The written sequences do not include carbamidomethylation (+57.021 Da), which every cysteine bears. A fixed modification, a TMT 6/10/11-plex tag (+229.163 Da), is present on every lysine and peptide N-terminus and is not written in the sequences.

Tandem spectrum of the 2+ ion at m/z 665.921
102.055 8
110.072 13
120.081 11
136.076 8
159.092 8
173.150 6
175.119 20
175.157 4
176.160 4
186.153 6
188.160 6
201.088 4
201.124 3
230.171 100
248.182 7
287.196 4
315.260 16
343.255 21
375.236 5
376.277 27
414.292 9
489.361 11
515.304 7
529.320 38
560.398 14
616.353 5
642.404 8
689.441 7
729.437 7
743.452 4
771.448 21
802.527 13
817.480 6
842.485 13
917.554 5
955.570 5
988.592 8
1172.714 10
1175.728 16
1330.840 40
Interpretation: LADLEALK
Estimated probability: 85%
Not ruled out: IADIEALK, 10%
Mass alone cannot separate the I and L versions.
Mods: only the fixed ones
Formula: C55[13C]8H109N11[15N]2O17
Monoisotopic mass: 1329.8273 Da
Explained intensity: 71%
Cleavages seen: 7 of 7
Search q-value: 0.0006
Neutral mass: 1329.827 Da
Residues whose order the peaks leave open: none
Ion assignments (best match): 102.055 -> imm. E; 201.088 -> internal EA; 230.171 -> whole tag; 315.260 -> a1; 343.255 -> b1; 376.277 -> y1; 414.292 -> b2; 489.361 -> y2; 529.320 -> b3; 560.398 -> y3; 642.404 -> b4; 689.441 -> y4; 743.452 -> a5; 771.448 -> b5; 802.527 -> y5; 842.485 -> b6; 917.554 -> y6; 955.570 -> b7; 988.592 -> y7; 1330.840 -> prec

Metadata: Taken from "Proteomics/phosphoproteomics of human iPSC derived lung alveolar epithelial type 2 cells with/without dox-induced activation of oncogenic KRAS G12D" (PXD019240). In terms of species, the sample is from Homo sapiens. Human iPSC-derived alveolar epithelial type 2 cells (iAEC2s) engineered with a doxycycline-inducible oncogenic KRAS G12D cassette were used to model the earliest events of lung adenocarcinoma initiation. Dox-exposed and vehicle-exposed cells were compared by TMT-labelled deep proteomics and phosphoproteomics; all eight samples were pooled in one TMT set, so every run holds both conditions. The sample: strain: iPSC line with NKX2-1 GFP and SFTPC tdTomato reporters; material: iPSC-derived alveolar epithelial type 2 cells; genotype: doxycycline-inducible KRAS G12D in AAVS1; extract: whole proteome; tmt mix: doxycycline vs vehicle. The digest was prepared with trypsin. Acquisition was done on Q Exactive HF-X. Note that fragments of known charge are reported as if singly charged.